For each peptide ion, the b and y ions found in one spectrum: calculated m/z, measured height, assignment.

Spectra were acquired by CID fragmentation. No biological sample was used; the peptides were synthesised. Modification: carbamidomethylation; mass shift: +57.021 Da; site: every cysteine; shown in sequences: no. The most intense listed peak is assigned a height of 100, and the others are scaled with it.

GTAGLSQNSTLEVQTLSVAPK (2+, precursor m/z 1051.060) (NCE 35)
	[315.203 22] <y3+>
	[400.219 5] <b5+>
	[414.271 7] <y4+>
	[487.251 4] <b6+>
	[501.303 61] <y5+>
	[536.306 2] <y10++>
	[614.387 14] <y6+>
	[615.310 9] <b7+>
	[715.435 41] <y7+>
	[729.353 10] <b8+>
	[807.938 5] <y15++>
	[816.385 10] <b9+>
	[843.493 84] <y8+>
	[851.455 9] <y16++>
	[907.997 4] <y17++>
	[917.432 6] <b10+>
	[936.507 13] <y18++>
	[942.562 75] <y9+>
	[972.026 11] <y19++>
	[1022.550 5] <y20++>
	[1030.516 18] <b11+>
	[1071.604 100] <y10+>
	[1159.559 11] <b12+>
	[1184.688 53] <y11+>
	[1258.627 18] <b13+>
	[1285.736 47] <y12+>
	[1372.768 59] <y13+>
	[1386.686 13] <b14+>
	[1486.811 54] <y14+>
	[1487.734 52] <b15+>
	[1600.818 18] <b16+>
	[1614.870 22] <y15+>
	[1687.850 4] <b17+>
	[1701.902 34] <y16+>
	[1786.918 19] <b18+>
	[1857.955 11] <b19+>

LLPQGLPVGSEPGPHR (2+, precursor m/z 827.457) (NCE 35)
	[509.308 2] <b5+>
	[563.305 9] <y5+>
	[622.392 10] <b6+>
	[692.347 1] <y6+>
	[714.373 100] <y14++>
	[719.445 1] <b7+>
	[770.915 3] <y15++>
	[779.379 1] <y7+>
	[818.513 12] <b8+>
	[836.401 3] <y8+>
	[1032.522 31] <y10+>
	[1091.609 4] <b11+>
	[1145.606 2] <y11+>
	[1202.628 4] <y12+>
	[1427.739 2] <y14+>

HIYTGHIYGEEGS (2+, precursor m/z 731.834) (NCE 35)
	[251.150 11] <b2+>
	[355.174 9] <b6++>
	[411.716 7] <b7++>
	[414.214 2] <b3+>
	[478.178 7] <y5+>
	[493.248 5] <b8++>
	[521.759 5] <b9++>
	[572.283 9] <b5+>
	[586.280 34] <b10++>
	[606.762 5] <y11++>
	[641.241 25] <y6+>
	[650.801 100] <b11++>
	[663.304 9] <y12++>
	[679.312 82] <b12++>
	[709.342 20] <b6+>
	[754.325 7] <y7+>
	[822.426 41] <b7+>
	[891.384 5] <y8+>
	[948.406 5] <y9+>
	[985.489 27] <b8+>
	[1042.510 5] <b9+>
	[1049.453 11] <y10+>
	[1171.553 11] <b10+>
	[1212.517 43] <y11+>
	[1325.601 7] <y12+>

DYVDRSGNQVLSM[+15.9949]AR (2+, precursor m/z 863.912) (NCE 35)
	[480.223 2] <y4+>
	[493.193 1] <b4+>
	[593.308 3] <y5+>
	[617.820 43] <y11++>
	[649.294 4] <b5+>
	[675.333 2] <y12++>
	[692.376 3] <y6+>
	[724.867 1] <y13++>
	[736.326 2] <b6+>
	[776.857 7] <b14++>
	[793.348 2] <b7+>
	[806.399 100] <y14++>
	[820.435 3] <y7+>
	[907.390 2] <b8+>
	[991.499 2] <y9+>
	[1035.449 2] <b9+>
	[1078.531 5] <y10+>
	[1134.517 6] <b10+>
	[1247.601 7] <b11+>
	[1334.634 2] <b12+>
	[1552.706 2] <b14+>

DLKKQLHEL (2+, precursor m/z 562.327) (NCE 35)
	[243.158 10] <b4++>
	[398.203 8] <y3+>
	[432.259 18] <b7++>
	[448.272 18] <y7++>
	[496.780 100] <b8++>
	[504.814 38] <y8++>
	[639.346 5] <y5+>
	[726.451 5] <b6+>
	[767.441 15] <y6+>
	[863.510 8] <b7+>
	[895.536 3] <y7+>

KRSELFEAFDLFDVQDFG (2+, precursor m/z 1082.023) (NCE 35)
	[466.193 4] <y4+>
	[501.278 3] <b4+>
	[565.262 6] <y5+>
	[612.306 2] <b10++>
	[614.362 5] <b5+>
	[668.848 3] <b11++>
	[680.289 2] <y6+>
	[742.383 4] <b12++>
	[761.430 10] <b6+>
	[799.896 18] <b13++>
	[827.357 6] <y7+>
	[849.430 10] <b14++>
	[890.473 23] <b7+>
	[913.460 21] <b15++>
	[940.441 9] <y8+>
	[961.510 20] <b8+>
	[970.973 100] <b16++>
	[1017.976 4] <y17++>
	[1044.507 45] <b17++>
	[1055.468 2] <y9+>
	[1108.579 21] <b9+>
	[1202.536 3] <y10+>
	[1223.605 56] <b10+>
	[1273.573 2] <y11+>
	[1336.690 18] <b11+>
	[1402.616 1] <y12+>
	[1483.758 21] <b12+>
	[1549.685 1] <y13+>
	[1598.785 36] <b13+>
	[1697.853 16] <b14+>
	[1825.912 1] <b15+>

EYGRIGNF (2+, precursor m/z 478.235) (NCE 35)
	[166.086 43] <y1+>
	[280.129 20] <y2+>
	[293.113 5] <b2+>
	[332.182 5] <y6++>
	[337.151 38] <y3+>
	[395.696 3] <b7++>
	[450.235 100] <y4+>
	[506.236 7] <b4+>
	[606.336 3] <y5+>
	[619.320 3] <b5+>
	[663.357 28] <y6+>
	[790.384 3] <b7+>

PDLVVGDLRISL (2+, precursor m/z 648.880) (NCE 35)
	[213.087 13] <b2+>
	[219.134 3] <y2+>
	[326.171 35] <b3+>
	[332.218 3] <y3+>
	[425.239 44] <b4+>
	[436.764 4] <y8++>
	[483.274 14] <b9++>
	[486.298 3] <y9++>
	[488.319 10] <y4+>
	[524.308 46] <b5+>
	[539.816 26] <b10++>
	[542.840 3] <y10++>
	[581.329 26] <b6+>
	[583.332 35] <b11++>
	[600.353 3] <y11++>
	[601.403 38] <y5+>
	[696.356 16] <b7+>
	[716.430 15] <y6+>
	[773.452 96] <y7+>
	[809.440 6] <b8+>
	[872.520 100] <y8+>
	[965.541 14] <b9+>
	[971.588 23] <y9+>
	[1078.625 13] <b10+>
	[1084.672 9] <y10+>
	[1199.699 2] <y11+>

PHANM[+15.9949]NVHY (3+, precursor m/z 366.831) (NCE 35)
	[182.081 12] <y1+>
	[210.603 10] <b4++>
	[235.119 10] <b2+>
	[266.629 5] <y4++>
	[284.121 45] <b5++>
	[306.156 5] <b3+>
	[319.140 32] <y2+>
	[340.147 100] <y5++>
	[341.142 22] <b6++>
	[390.677 5] <b7++>
	[397.169 12] <y6++>
	[418.208 27] <y3+>
	[420.199 20] <b4+>
	[432.687 8] <y7++>
	[459.206 27] <b8++>
	[501.217 5] <y8++>
	[532.251 43] <y4+>
	[567.234 5] <b5+>

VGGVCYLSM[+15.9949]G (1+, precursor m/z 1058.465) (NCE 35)
	[310.107 2] <y3+>
	[423.191 5] <y4+>
	[473.218 3] <b5+>
	[586.254 20] <y5+>
	[636.281 27] <b6+>
	[746.285 35] <y6+>
	[749.365 100] <b7+>
	[836.397 16] <b8+>
	[845.353 4] <y7+>
	[902.375 17] <y8+>
	[959.396 7] <y9+>
	[983.432 92] <b9+>

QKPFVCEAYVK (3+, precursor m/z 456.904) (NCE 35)
	[380.694 50] <b6++>
	[385.181 100] <y6++>
	[409.245 33] <y3+>
	[445.215 67] <b7++>
	[480.282 67] <y4+>
	[556.776 83] <y9++>
	[600.350 17] <b5+>
	[609.324 100] <y5+>
	[611.800 17] <b10++>
	[769.355 83] <y6+>